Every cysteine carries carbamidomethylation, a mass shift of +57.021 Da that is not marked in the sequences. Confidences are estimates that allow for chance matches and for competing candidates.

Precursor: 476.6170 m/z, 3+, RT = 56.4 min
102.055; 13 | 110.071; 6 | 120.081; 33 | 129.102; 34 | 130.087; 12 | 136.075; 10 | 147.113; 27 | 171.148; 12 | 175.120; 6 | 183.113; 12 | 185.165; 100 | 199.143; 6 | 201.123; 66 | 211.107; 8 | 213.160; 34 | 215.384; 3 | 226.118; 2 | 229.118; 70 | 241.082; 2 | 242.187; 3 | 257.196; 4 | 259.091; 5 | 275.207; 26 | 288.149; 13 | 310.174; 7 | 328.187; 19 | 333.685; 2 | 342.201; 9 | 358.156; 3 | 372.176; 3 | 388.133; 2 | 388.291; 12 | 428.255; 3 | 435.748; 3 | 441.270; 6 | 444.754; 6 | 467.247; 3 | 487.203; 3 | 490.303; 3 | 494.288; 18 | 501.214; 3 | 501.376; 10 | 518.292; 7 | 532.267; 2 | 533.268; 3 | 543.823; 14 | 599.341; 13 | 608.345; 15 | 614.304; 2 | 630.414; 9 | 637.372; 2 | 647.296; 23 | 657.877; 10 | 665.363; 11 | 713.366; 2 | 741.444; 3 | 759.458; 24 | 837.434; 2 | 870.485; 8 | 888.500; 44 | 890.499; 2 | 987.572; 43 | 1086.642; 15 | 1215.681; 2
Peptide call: IVEVVEEELIKK
ID confidence: almost certain
Intensity explained: 82%
From protein: Cullin family profile domain-containing protein (100123007, A0A7M7HA55)
Position in protein: 279-290
Organism: Nasonia vitripennis
Precursor neutral mass: 1426.829 Da
Order not fixed by the main ion series: none
Fragment annotation: 185.165 [a2], 229.118 [VE internal], 201.123 [VE-CO internal], 888.500 [y7], 987.572 [y8], 213.160 [b2], 129.102 [y1-H2O], 147.113 [y1], 275.207 [y2], 759.458 [y6], 328.187 [VEV internal], 494.288 [y8^2], 608.345 [y10^2], 1086.642 [y9], 543.823 [y9^2], 599.341 [y10-H2O^2], 102.055 [immonium E], 388.291 [y3], 130.087 [y1-NH3], 171.148 [VV-CO internal], 501.376 [y4], 657.877 [y11^2], 342.201 [b3], 630.414 [y5], 211.107 [VE-H2O internal], 870.485 [y7-H2O], 310.174 [VEV-H2O internal], 444.754 [y7^2], 441.270 [b4], 199.143 [VV internal], 259.091 [EE internal], 257.196 [y2-H2O], 501.214 [EEEL internal], 435.748 [y7-H2O^2], 487.203 [VEEE internal], 242.187 [IK internal], 372.176 [EEL internal], 741.444 [y6-H2O], 241.082 [EE-H2O internal], 388.133 [EEE internal], 1215.681 [y10]
Further peaks fit a co-eluting peptide: RMPFDLFENKK, charge 3, m/z 475.58; its peaks: 288.149 [b2], 518.292 [y4], 532.267 [b4], 647.296 [b5], 665.363 [y5]

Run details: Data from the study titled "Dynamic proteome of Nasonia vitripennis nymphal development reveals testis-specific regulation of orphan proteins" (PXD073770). Source organism: Nasonia vitripennis. Protease: trypsin. What were the spectra measured on? Q Exactive HF.